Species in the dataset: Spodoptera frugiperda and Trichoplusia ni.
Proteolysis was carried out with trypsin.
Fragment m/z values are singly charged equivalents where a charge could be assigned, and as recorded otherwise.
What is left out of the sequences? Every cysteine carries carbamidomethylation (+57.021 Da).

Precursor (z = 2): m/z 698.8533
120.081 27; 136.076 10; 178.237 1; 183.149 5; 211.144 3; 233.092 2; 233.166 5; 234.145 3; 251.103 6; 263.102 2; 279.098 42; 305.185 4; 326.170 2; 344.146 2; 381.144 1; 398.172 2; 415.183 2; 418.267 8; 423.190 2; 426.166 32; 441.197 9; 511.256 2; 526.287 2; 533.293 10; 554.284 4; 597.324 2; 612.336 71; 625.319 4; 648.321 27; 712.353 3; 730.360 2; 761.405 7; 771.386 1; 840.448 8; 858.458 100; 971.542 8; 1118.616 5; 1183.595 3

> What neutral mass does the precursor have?
(m/z − 1.00728) × 2 = 1395.692 Da.

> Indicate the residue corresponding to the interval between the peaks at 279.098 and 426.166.
Spacing 147.068 -> phenylalanine (F), residue mass 147.068.

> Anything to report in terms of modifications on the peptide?
Yes. To report: deamidation on N7.

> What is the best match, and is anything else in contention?
YDFLPIN[Deamidated]DIASK (secure)

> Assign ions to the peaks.
m/z 234.15: y2
m/z 305.19: y3
m/z 418.27: y4
m/z 533.29: y5
m/z 648.32: y6
m/z 761.41: y7
m/z 858.46: y8
m/z 971.54: y9
m/z 1118.62: y10
m/z 279.10: b2
m/z 426.17: b3
m/z 840.45: y8-H2O
m/z 251.10: a2
m/z 398.17: a3
m/z 183.15: LP-CO internal
m/z 211.14: LP internal
m/z 263.10: DF internal
m/z 326.17: PIN[Deamidated] internal
m/z 344.15: IN[Deamidated]D internal
m/z 415.18: N[Deamidated]DIA internal
m/z 441.20: PIN[Deamidated]D internal
m/z 554.28: PIN[Deamidated]DI internal
m/z 625.32: PIN[Deamidated]DIA internal
m/z 120.08: Imm-F
m/z 136.08: Imm-Y

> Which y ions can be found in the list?
y2, y3, y4, y5, y6, y7, y8, y9 and y10.

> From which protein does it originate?
Replication protein A subunit (LOC113498438, A0A7E5W1Q7, Trichoplusia ni), residues 285 to 296.

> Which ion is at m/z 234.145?
m/z 234.145 corresponds to y2, i.e. the last 2 residues (SK), charge 1+.

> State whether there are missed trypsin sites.
No site was missed.